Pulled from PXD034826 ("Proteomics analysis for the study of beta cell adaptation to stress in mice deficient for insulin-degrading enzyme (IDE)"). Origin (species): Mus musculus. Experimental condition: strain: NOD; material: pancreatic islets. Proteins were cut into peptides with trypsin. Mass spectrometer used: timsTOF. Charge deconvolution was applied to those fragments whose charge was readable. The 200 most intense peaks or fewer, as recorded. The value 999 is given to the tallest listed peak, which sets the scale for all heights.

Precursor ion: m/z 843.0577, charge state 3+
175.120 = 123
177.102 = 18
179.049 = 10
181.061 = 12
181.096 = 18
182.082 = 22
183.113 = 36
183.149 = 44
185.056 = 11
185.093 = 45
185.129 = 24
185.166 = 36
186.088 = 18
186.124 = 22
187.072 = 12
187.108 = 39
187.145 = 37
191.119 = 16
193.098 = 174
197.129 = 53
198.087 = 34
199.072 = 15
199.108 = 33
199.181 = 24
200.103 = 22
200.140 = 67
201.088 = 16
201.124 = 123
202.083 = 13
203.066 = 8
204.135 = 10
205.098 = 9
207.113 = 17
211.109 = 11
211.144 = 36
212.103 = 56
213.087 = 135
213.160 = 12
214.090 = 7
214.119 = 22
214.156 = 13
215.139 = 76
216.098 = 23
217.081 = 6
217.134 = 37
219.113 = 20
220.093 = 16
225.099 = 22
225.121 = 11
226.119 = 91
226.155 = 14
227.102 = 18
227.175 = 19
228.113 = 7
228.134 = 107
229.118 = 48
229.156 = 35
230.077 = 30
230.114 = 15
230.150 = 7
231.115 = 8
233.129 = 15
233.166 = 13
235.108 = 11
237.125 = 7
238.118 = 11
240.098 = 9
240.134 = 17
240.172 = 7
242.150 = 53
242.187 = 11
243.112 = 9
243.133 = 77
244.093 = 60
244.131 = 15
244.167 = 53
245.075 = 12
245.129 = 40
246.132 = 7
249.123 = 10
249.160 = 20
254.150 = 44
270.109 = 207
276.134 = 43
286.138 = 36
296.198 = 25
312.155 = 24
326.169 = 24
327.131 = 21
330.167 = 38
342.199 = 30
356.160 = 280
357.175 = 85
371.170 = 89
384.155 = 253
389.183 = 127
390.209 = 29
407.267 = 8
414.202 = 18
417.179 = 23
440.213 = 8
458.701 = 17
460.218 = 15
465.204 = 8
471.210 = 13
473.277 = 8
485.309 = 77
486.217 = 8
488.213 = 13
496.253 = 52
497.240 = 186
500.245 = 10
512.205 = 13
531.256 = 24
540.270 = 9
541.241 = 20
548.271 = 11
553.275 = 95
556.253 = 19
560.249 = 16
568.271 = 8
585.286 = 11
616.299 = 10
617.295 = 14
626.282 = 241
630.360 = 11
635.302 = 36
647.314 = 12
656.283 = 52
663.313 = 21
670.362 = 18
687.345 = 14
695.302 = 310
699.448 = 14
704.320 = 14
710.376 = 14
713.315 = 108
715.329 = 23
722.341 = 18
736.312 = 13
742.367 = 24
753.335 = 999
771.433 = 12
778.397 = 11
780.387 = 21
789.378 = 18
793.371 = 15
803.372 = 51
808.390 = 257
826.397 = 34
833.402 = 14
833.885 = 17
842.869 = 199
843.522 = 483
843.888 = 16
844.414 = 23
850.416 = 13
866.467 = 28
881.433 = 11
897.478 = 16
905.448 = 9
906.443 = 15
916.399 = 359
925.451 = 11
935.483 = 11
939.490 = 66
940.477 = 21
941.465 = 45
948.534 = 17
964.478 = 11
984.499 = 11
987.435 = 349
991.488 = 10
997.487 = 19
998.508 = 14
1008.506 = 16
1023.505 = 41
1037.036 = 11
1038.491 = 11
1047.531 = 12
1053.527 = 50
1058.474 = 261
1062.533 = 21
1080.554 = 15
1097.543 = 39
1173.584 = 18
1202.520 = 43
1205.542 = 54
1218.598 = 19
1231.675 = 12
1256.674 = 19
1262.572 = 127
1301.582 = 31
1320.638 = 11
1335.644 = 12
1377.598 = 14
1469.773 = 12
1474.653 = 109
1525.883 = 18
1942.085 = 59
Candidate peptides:
1. [Carbamidomethyl]-YYLESILNPDGFAAYPC[Carbamidomethyl]ASYR 0.75
What each peak is: y1 175.12 | y4 496.25 | y5 656.28 | y6 753.34 | y7 916.40 | y7^2+ 458.70 | y8 987.44 | y9 1058.47 | y10 1205.54 | y11 1262.57 | y12 1377.60 | y13 1474.65 | b2 384.16 | b3 497.24 | b4 626.28 | b5 713.32 | b6 826.40 | b7 939.49 | b8 1053.53 | y6-NH3 736.31 | b5-H2O 695.30 | b6-H2O 808.39 | a1 193.10 | a2 356.16 | internal GF-CO 177.10 | internal SI-H2O 183.11 | internal PD-CO 185.09 | internal FA-CO 191.12 | internal ES-H2O 199.07 | internal IL-CO 199.18 | internal LN-CO 200.14 | internal SI 201.12 | internal GF 205.10 | internal AY-CO 207.11 | internal NP 212.10 | internal PD 213.09 | internal LE-CO 215.14 | internal ES 217.08 | internal FA 219.11 | internal IL 227.18 | internal LN 228.13 | internal AY 235.11 | internal LE 243.13 | internal PDG 270.11 | internal GFA 276.13 | internal LES-H2O 312.16 | internal NPD 327.13 | internal LES 330.17 | internal PDGF 417.18 | internal LNPD 440.21 | internal PDGFA 488.21 | internal PD isotope 214.09